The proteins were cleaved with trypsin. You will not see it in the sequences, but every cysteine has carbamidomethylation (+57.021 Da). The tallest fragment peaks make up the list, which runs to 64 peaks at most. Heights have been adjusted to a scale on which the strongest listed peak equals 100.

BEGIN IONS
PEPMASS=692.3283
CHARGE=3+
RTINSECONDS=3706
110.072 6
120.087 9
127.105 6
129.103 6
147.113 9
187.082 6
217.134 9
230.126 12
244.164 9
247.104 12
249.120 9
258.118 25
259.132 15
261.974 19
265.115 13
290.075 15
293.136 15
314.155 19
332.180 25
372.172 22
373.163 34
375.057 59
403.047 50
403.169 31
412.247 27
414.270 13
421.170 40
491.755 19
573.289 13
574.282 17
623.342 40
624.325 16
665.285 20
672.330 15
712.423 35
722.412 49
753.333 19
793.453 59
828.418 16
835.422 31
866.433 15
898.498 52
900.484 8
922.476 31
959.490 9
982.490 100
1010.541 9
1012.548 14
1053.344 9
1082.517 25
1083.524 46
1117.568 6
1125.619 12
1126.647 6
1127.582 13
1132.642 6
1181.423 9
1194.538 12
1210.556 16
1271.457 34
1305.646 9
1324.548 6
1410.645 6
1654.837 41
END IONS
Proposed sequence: EYQPFSLQCEAVYEALK (confidence 0.99)
Modifications: only the fixed ones | Error: -4.2 ppm | Matched intensity: 29%
Annotated peaks: 129.10 y_1-H2O+, 147.11 y_1+, 265.12 a_2+, 403.17 b_3-H2O+, 421.17 b_3+, 623.34 y_5+, 665.29 b_5+, 722.41 y_6+, 793.45 y_7+, 922.48 y_8+, 1082.52 y_9+, 1210.56 y_10+, 1305.65 y_11-H2O+, 1410.65 y_12+, 1654.84 y_14+